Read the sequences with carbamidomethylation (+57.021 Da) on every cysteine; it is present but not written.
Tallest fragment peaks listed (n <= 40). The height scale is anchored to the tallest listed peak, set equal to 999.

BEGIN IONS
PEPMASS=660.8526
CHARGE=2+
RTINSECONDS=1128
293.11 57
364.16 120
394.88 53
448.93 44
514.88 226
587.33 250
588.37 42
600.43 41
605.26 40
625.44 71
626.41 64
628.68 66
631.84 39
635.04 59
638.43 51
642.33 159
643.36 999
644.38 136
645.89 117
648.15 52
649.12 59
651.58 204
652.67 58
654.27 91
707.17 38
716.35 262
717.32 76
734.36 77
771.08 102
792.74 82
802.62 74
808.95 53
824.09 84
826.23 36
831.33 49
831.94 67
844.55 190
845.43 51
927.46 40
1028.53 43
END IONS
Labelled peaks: [(587.33, "y5"), (716.35, "y6 +E"), (844.55, "y7 +K"), (1028.53, "y9 +AL"), (514.88, "y9^2+"), (293.11, "b2 +YE"), (364.16, "b3 +A"), (605.26, "b5 +LK"), (734.36, "b6 +E"), (831.33, "b7 +P"), (845.43, "y7 isotope")]
Potential peptides:
#1 YEALKEPMIAR - near certain, 99%
Chemical formula: C59H97N15O17S; Monoisotopic mass: 1319.6908 Da; Error: -0.1 ppm; Matched intensity: 31%; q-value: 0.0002; Taxon: Equus caballus; Neutral mass: 1319.691 Da; Residues whose order the peaks leave open: Y1-E2, M8-R11

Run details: The sample comes from Equus caballus. Protease used: trypsin. Instrument used: Orbitrap Fusion. Fragment tolerance: 0.5 m/z.